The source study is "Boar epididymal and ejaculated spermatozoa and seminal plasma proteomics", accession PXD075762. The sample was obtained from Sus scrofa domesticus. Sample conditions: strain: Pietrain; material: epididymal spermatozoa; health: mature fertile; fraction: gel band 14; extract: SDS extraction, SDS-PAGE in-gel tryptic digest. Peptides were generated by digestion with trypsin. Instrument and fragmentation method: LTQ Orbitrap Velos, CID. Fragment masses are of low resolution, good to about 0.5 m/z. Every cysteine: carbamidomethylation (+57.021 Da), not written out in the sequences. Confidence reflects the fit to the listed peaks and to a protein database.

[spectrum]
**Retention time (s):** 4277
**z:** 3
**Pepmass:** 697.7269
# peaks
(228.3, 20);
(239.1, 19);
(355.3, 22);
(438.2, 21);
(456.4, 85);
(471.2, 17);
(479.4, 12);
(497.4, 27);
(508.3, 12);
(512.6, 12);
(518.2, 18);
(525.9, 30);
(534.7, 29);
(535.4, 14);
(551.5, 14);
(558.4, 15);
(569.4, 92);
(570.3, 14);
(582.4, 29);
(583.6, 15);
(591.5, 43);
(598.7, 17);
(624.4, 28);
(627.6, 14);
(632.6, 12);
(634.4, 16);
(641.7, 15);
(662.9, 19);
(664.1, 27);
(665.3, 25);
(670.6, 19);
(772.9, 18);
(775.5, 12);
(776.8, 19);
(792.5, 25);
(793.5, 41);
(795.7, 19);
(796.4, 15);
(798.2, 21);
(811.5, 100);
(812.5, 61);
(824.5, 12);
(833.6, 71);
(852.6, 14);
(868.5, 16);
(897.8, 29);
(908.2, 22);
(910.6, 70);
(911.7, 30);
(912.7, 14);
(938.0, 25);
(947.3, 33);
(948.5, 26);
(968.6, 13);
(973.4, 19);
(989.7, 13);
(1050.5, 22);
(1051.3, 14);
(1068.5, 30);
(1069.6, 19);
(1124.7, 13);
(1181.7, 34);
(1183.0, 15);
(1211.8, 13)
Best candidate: VVVKAPDEETLVELLTHAK
Confidence: secure, 99%
Share of listed intensity explained: 58%
Bonds covered: 13 of 18
Protein match: Peptidyl-tRNA hydrolase 2, mitochondrial (PTRH2, A0A8D1ACD3)
Position in protein: 116-134
Protein's organism: Sus scrofa
Observed mass: 2090.159 Da
Order not shown by the fragments: P6-E8, E13-L14, H17-A18
Ion assignments:
y3 355.3
y4 456.4
b5-H2O 479.4
b5 497.4
y9^2+ 512.6
b10-H2O^2+ 525.9
y5 569.4
y5 isotope 570.3
b11-H2O^2+ 582.4
b11^2+ 591.5
y11^2+ 627.6
y7-H2O 793.5
y14^2+ 798.2
y7 811.5
y7 isotope 812.5
y15^2+ 833.6
y16^2+ 897.8
y8 910.6
y8 isotope 911.7
y17^2+ 947.3
b18^2+ 973.4
b10 1068.5
b10 isotope 1069.6
y10 1124.7
b11 1181.7